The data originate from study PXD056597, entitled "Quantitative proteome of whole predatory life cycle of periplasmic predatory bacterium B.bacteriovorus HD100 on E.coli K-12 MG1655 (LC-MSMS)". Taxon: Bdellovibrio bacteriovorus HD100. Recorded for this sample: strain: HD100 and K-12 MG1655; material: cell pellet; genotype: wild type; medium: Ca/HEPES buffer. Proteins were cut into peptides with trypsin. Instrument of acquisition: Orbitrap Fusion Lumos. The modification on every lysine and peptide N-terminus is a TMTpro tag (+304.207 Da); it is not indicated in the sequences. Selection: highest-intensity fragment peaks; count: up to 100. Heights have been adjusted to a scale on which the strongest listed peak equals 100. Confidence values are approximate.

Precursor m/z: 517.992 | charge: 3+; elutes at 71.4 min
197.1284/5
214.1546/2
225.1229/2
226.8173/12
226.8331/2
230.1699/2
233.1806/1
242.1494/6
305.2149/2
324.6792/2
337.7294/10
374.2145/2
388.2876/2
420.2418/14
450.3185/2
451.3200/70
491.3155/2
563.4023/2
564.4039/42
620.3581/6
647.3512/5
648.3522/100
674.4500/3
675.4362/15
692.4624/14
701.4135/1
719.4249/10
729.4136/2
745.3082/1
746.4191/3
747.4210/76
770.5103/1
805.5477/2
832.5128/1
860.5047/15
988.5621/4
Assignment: DVEVLQIK - firm
Calculated monoisotopic mass: 1550.9529 Da; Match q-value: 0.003; Source protein: Large ribosomal subunit protein uL10 (rplJ, Q6MJ05); Location: 109-116; Measured neutral mass: 1550.954 Da
Interpreted peaks: 214.1546 (internal LQ-CO) | 242.1494 (internal LQ) | 305.2149 (whole tag) | 420.2418 (b1) | 451.3200 (y1) | 491.3155 (a2) | 564.4039 (y2) | 620.3581 (a3) | 648.3522 (b3) | 674.4500 (y3-H2O) | 675.4362 (y3-NH3) | 692.4624 (y3) | 719.4249 (a4) | 729.4136 (b4-H2O) | 747.4210 (b4) | 805.5477 (y4) | 832.5128 (a5) | 860.5047 (b5) | 988.5621 (b6)